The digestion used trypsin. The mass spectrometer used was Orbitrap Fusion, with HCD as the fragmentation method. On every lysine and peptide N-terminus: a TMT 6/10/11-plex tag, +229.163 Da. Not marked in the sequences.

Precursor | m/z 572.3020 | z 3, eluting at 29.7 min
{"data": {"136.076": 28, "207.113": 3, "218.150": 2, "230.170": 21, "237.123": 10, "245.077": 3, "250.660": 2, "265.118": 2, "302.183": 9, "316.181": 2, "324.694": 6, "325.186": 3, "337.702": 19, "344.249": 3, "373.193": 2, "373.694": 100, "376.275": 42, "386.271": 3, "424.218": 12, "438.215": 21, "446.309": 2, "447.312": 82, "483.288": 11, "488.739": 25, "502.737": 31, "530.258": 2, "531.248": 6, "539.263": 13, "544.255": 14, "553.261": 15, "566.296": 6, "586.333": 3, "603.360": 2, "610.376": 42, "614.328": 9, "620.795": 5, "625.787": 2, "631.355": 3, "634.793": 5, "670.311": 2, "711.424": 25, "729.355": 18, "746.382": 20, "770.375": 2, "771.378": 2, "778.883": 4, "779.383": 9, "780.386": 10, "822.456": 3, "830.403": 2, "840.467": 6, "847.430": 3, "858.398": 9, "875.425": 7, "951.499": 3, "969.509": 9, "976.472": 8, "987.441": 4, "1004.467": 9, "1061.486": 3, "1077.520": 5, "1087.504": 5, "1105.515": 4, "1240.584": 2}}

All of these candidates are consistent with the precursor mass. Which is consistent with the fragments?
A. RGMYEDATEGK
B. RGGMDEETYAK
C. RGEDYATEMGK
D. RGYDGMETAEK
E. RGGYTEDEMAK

The answer is B. The b and y ions that match come to 3 for A, 20 for B, 3 for C, 3 for D and 6 for E.

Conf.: 90%
Peak identities: 136.076 = immonium Y | 230.170 = cleaved tag | 237.123 = internal TY-CO | 245.077 = internal DE | 250.660 = b3^2+ | 265.118 = internal TY | 316.181 = b4^2+ | 373.694 = b5^2+ | 376.275 = y1 | 386.271 = b1 | 438.215 = b6^2+ | 447.312 = y2 | 483.288 = b3-NH3 | 502.737 = b7^2+ | 544.255 = b8-H2O^2+ | 553.261 = b8^2+ | 566.296 = parent-H2O^3+ | 603.360 = a4 | 610.376 = y3 | 614.328 = b4-NH3 | 625.787 = b9-H2O^2+ | 631.355 = b4 | 634.793 = b9^2+ | 670.311 = b10^2+ | 711.424 = y4 | 729.355 = b5-NH3 | 746.382 = b5 | 822.456 = y5-H2O | 840.467 = y5 | 847.430 = a6 | 858.398 = b6-NH3 | 875.425 = b6 | 951.499 = y6-H2O | 969.509 = y6 | 976.472 = a7 | 987.441 = b7-NH3 | 1004.467 = b7 | 1077.520 = a8 | 1087.504 = b8-H2O | 1105.515 = b8